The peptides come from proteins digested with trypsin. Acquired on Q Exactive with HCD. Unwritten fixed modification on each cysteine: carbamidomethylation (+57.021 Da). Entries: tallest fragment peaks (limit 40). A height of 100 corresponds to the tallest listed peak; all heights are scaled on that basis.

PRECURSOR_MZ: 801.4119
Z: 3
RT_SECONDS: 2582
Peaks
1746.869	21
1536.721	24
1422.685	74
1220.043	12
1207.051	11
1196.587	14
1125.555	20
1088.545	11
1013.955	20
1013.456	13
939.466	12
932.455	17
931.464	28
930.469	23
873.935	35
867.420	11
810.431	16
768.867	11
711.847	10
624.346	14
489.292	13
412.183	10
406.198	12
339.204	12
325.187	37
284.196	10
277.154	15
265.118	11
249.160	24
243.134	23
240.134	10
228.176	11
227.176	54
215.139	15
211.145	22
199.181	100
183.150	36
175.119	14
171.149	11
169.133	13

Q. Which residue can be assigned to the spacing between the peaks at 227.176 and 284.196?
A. Spacing 57.020 -> glycine (G), residue mass 57.021.

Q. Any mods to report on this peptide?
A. Modifications to report: none.

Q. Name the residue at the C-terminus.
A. Lysine, symbol K.

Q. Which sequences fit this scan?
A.
1) ILGSVGEPINPEAWEWYWKK - 99%

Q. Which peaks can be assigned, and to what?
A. y4 (624.35) | y5 (810.43) | y6 (939.47) | y7 (1125.56) | y8 (1196.59) | y10 (1422.69) | y10^2 (711.85) | y11 (1536.72) | y11^2 (768.87) | y13 (1746.87) | y13^2 (873.94) | y18^2 (1088.55) | b2 (227.18) | b3 (284.20) | a2 (199.18) | internal PI-28 (183.15) | internal PI (211.15) | internal PIN (325.19) | internal NPEA (412.18)